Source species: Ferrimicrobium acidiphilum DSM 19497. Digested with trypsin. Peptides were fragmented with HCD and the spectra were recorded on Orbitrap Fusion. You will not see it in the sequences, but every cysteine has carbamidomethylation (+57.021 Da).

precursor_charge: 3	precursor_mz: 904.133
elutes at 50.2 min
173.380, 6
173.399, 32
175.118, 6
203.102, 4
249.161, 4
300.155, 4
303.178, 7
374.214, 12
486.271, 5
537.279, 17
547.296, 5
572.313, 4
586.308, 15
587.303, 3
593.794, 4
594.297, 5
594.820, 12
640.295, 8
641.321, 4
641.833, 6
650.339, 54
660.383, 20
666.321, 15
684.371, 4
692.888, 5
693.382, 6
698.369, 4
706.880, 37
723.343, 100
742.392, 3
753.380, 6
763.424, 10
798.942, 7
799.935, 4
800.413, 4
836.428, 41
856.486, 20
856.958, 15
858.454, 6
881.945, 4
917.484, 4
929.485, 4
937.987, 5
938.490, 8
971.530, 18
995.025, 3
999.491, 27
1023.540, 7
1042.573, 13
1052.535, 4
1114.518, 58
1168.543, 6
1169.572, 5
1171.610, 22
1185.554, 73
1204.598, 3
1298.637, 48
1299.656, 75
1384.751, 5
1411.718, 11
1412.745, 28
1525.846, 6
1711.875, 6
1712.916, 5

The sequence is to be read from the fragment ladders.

For the precursor at m/z 904.133 in charge state 3+, the neutral mass is 2709.377 Da.

Take water plus a proton (19.018) as the start and read the y series from the C-terminus:
y1 175.118: +156.100 = R
y2 303.178: +128.060 = Q
y3 374.214: +71.036 = A
y4 537.279: +163.065 = Y
y5 666.321: +129.042 = E
y6 723.343: +57.022 = G
y7 836.428: +113.085 = L/I
y8 999.491: +163.063 = Y
y9 1114.518: +115.027 = D
y10 1185.554: +71.036 = A
y11 1298.637: +113.083 = L/I
y12 1411.718: +113.081 = L/I
Between the last y ion and the whole peptide (MH+): 1298.67 = an unread stretch

For the b series, read from the N-terminus and start from a proton (1.007):
b? 547.296: +546.289 = an unread stretch
b? 660.383: +113.087 = L/I
b? 971.530: +311.147 = an unread stretch
b? 1042.573: +71.043 = A
b? 1171.610: +129.037 = E
b? 1412.745: +241.135 = a gap that may be L/I + Q (this step gives no order)
b? 1525.846: +113.101 = L/I

b 1171.610 plus y 1411.718 differs from the neutral mass plus two protons by 128.06 = Q

Result: <546.289>L<311.147>AEQLLADYLGEYAQR, incomplete where a mass is shown. L = Leu or Ile.

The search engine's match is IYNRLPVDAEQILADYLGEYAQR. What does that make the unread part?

546.289 = IYNR (calculated 546.291)
311.147 = PVD (calculated 311.148)
The peptide's calculated mass is 2709.376 Da.

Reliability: very strong, 99%
Labelled peaks:
y1	175.118
a2	249.161
int(LAD)	300.155
y2	303.178
y3	374.214
b8++	486.271
y4	537.279
b4	547.296
b10++	586.308
int(PVDAEQ)	640.295
b11++	650.339
b5	660.383
y5	666.321
b12-NH3++	698.369
b12++	706.880
y6	723.343
b13++	763.424
b14++	798.942
y7	836.428
b16++	937.987
b16++ 13C	938.490
b8	971.530
y8	999.491
b9	1042.573
y9	1114.518
b10	1171.610
y10	1185.554
y11	1298.637
a12	1384.751
y12	1411.718
b12	1412.745
b13	1525.846